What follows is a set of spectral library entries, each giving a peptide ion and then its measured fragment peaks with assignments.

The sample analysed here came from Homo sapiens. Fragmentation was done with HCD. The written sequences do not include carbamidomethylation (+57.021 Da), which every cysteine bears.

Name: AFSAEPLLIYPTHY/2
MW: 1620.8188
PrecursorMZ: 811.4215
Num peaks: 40
120.082 9 Imm-F
159.077 6 internal SA
191.119 18 a2
201.089 5 internal AE
211.145 4 internal PL
219.114 17 b2
270.110 3 internal SAE-H2O
272.126 4
288.121 8 internal SAE
288.136 7 b3-H2O
306.147 11 b3
319.142 7 y2
324.232 5 internal PLL
341.148 9
359.172 20 b4-H2O
377.185 7 b4
417.178 3
437.314 3 internal PLLI
443.194 3
460.223 3
461.206 5
478.233 13 a5
488.217 16 b5-H2O
499.233 5 y4-H2O
506.228 25 b5
517.244 44 y4
558.812 16 y9^2
680.308 45 y5
716.363 3 b7
793.393 18 y6
829.451 8 b8
906.479 13 y7
942.535 9 b9
1019.565 4 y8
1098.610 3 y9-H2O
1106.601 3
1116.617 100 y9
1245.662 9 y10
1316.688 6 y11
1403.737 10 y12
Match confidence: firm, 99%

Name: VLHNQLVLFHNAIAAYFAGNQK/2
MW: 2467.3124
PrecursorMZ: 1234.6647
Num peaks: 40
110.072 90 Imm-H
251.151 23 internal LH
252.109 31 internal HN
258.145 24 y2-NH3
350.219 74 b3
371.196 29
389.215 25 y3
446.236 76 y4
464.263 32 b4
493.254 23 internal LHNQ
517.274 74 y5
592.320 68 b5
664.342 63 y6
705.404 100 b6
804.473 94 b7
821.466 27 b15^2
827.405 52 y7
898.444 32 y8
917.562 54 b8
969.481 68 y9
1060.562 28
1064.628 44 b9
1128.586 39 y20^2
1129.089 59 y20^2 M+1
1153.605 23 y11
1201.683 23 b10
1226.140 93 parent-NH3^2
1227.605 24
1236.594 21
1267.646 31 y12
1386.769 29 b12
1404.704 57 y13
1499.847 25 b13
1551.774 47 y14
1570.882 22 b14
1586.749 23
1641.935 24 b15
1664.859 52 y15
1763.927 25 y16
1764.904 24
Match confidence: firm, 99%

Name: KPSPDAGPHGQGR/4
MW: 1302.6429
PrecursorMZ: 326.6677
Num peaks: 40
110.072 100 Imm-H
120.081 27
127.087 14 internal GP-CO
129.103 39
130.086 13
147.113 15
155.082 8 internal GP
157.098 20 b3^2
175.120 16 y1
182.621 17
183.112 9
185.093 16 internal PS
207.124 10 internal PH-CO
209.129 48 b2-NH3
213.088 13 internal PD
226.155 90 b2
232.141 10 y2
235.119 15 internal PH
238.118 8
251.150 13
265.165 10
274.131 10
274.190 12
277.166 13
277.644 68 y5^2
282.636 24
295.176 10 b3-H2O
296.160 17 b3-NH3
313.188 26 b3
317.164 12
331.160 11 y10^3
337.162 9
354.681 40 y7^2
390.200 41 y8^2
417.221 92 y4
438.709 16 y9-H2O^2
447.711 13 y9^2
525.269 19 b5
554.281 39 y5
708.344 9
Match confidence: firm, 99%

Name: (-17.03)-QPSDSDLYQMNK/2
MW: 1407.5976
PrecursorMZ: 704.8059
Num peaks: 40
129.102 35 y1-H2O
130.086 9 y1-NH3
147.112 34 y1
181.096 33 a2
203.066 50 internal SD
209.092 71 b2
226.118 8
244.128 12 y2-NH3
260.105 10 internal QM
261.156 61 y2
274.012 10
284.008 38
290.097 24 internal SDS
296.122 9 b3
313.024 84
315.037 22
347.132 9
365.144 11
387.112 20
392.195 86 y3
393.142 10 b4-H2O
405.124 12 internal SDSD
405.208 9
411.149 73 b4
480.168 12 b5-H2O
496.990 12
498.180 35 b5
502.241 22 y4-H2O
503.229 50 y4-NH3
520.253 63 y4
577.188 31
595.199 67 b6-H2O
613.207 86 b6
683.316 100 y5
706.895 10
726.291 25 b7
796.403 46 y6
911.430 29 y7
998.463 58 y8
1200.514 25 y10
Match confidence: firm, 99%